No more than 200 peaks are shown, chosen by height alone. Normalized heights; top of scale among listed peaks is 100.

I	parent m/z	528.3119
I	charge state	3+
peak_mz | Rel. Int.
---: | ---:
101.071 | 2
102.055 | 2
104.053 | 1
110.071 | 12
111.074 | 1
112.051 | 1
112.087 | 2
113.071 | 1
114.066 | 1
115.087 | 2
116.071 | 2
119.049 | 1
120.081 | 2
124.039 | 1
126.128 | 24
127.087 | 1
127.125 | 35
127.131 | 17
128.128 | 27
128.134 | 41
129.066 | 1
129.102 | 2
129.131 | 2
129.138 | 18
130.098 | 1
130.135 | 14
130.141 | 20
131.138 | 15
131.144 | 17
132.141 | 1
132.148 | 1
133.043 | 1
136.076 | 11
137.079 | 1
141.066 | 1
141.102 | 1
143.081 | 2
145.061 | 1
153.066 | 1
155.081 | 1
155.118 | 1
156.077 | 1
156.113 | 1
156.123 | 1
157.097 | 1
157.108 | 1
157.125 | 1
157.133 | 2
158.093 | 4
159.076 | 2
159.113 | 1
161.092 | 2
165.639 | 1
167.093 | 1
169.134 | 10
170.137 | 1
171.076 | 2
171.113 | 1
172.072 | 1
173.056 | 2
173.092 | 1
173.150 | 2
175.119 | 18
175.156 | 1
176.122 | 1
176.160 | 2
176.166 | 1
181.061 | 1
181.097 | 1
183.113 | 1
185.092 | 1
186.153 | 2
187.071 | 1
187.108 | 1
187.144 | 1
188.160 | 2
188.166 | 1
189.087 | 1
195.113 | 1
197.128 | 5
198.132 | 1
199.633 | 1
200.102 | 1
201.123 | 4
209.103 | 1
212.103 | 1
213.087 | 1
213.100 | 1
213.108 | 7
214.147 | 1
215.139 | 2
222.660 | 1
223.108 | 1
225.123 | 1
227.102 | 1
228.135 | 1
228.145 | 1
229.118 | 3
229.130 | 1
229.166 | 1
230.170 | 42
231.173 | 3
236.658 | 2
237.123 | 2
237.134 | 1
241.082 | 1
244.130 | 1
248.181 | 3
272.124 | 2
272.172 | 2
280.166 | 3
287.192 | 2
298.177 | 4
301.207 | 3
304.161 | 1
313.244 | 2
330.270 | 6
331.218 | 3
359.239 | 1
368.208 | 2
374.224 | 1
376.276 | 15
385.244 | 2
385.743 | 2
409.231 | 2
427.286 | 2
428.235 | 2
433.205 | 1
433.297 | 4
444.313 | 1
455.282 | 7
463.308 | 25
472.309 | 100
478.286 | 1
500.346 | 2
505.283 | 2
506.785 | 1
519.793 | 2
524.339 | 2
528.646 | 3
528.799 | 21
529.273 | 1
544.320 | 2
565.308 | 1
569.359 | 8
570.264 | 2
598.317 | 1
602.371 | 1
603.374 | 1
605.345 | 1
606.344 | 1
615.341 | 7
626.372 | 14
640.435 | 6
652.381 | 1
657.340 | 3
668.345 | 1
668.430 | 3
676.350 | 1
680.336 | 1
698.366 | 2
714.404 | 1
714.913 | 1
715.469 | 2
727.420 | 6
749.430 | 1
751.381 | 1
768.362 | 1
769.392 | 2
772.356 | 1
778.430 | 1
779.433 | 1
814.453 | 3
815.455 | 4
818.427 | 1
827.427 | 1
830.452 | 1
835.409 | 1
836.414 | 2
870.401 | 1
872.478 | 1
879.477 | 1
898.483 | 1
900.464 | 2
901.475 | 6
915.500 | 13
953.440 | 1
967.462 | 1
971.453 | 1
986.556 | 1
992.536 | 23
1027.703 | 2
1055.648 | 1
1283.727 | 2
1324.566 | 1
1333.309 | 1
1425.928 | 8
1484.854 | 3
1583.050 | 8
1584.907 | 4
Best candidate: K[TMT6plex]NPVTSTYSK[TMT6plex], probability 95%
Molecular formula: C65[13C]8H121N15[15N]2O21; Monoisotopic mass: 1581.9132 Da; Error: +0.4 ppm; Share of listed intensity explained: 64%; Organism: Homo sapiens
Interpreted peaks:
- reporter, 126.128
- reporter, 127.125
- reporter, 127.131
- reporter, 128.128
- reporter, 128.134
- reporter, 129.131
- reporter, 129.138
- reporter, 130.135
- reporter, 130.141
- reporter, 131.138
- reporter, 131.144
- reporter 13C, 132.141
- reporter 13C, 132.148
- imm Y, 136.076
- imm Y 13C, 137.079
- internal-TS-CO, 161.092
- internal-PV-CO, 169.134
- internal-PV-CO 13C, 170.137
- internal-TS-H2O, 171.076
- internal-VT-H2O, 183.113
- internal-TS, 189.087
- internal-PV, 197.128
- internal-PV 13C, 198.132
- internal-VT, 201.123
- internal-NP, 212.103
- b2-NH3^2+, 228.145
- intact tag, 230.170
- intact tag 13C, 231.173
- b2^2+, 236.658
- internal-PVT-H2O, 280.166
- internal-PVT, 298.177
- a1, 330.270
- y1, 376.276
- b5^2+, 385.244
- a2, 444.313
- b2-NH3, 455.282
- y2, 463.308
- b2, 472.309
- b3, 569.359
- y3, 626.372
- a4, 640.435
- b4, 668.430
- y4, 727.420
- y5, 814.453
- y6, 915.500

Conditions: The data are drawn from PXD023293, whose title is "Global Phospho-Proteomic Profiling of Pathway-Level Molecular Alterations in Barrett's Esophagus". Organism of origin: Homo sapiens. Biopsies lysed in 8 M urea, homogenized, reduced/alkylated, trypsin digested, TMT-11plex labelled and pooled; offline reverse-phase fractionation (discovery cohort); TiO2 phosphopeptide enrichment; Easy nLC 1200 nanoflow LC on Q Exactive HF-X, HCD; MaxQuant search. Recorded for this sample: material: esophageal biopsy; multiplexed: Barrett's esophagus, paired adjacent normal and non-Barrett's control biopsies. The proteins had been digested by trypsin. Instrument for these spectra: Q Exactive HF-X. Fragments with a clear isotope pattern were recalculated as singly charged ions.